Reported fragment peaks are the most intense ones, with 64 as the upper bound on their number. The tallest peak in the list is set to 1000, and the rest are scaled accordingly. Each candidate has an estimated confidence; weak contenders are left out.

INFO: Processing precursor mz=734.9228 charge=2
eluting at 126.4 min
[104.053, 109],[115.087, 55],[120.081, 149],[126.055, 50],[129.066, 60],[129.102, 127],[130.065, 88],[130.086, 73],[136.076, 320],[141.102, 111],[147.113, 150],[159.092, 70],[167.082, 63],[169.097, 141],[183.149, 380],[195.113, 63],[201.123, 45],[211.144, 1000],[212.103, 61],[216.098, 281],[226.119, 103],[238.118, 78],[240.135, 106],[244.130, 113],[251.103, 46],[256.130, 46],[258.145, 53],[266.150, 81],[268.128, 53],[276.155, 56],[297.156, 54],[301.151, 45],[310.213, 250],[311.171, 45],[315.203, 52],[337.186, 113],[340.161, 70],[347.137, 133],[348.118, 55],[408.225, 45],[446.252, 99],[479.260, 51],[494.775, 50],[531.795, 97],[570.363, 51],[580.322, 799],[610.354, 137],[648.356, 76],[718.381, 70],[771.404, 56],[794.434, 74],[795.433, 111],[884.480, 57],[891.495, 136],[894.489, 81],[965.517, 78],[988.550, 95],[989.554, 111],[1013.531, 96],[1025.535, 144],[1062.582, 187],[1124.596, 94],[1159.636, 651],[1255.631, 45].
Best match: PLVPPGFASTILEK
ID confidence: 90%
Lower-ranked matches: none
Calculated mass: 1467.8337 Da; Intensity explained: 48%; Bonds covered: 5 of 13; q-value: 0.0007; Order taken from the database: P1-L2, P5-L12
Ions assigned: 211.144 is b2, 580.322 is y11++, 1159.636 is y11, 183.149 is a2, 310.213 is b3, 1062.582 is y10, 147.113 is y1, 120.081 is immonium F, 129.102 is y1-H2O, 531.795 is y10++, 130.086 is y1-NH3, 195.113 is PP internal, 276.155 is y2, 258.145 is y2-H2O

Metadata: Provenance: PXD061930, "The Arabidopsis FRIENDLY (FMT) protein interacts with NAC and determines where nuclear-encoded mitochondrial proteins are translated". The sample was sourced from Arabidopsis thaliana. Sample conditions: material: seedlings; time: 8 days growth, 6 h biotin labelling; medium: liquid medium; extract: streptavidin-purified biotinylated proteins, on-bead trypsin digest. The sample was digested using trypsin. Note that the instrument was Q Exactive Plus.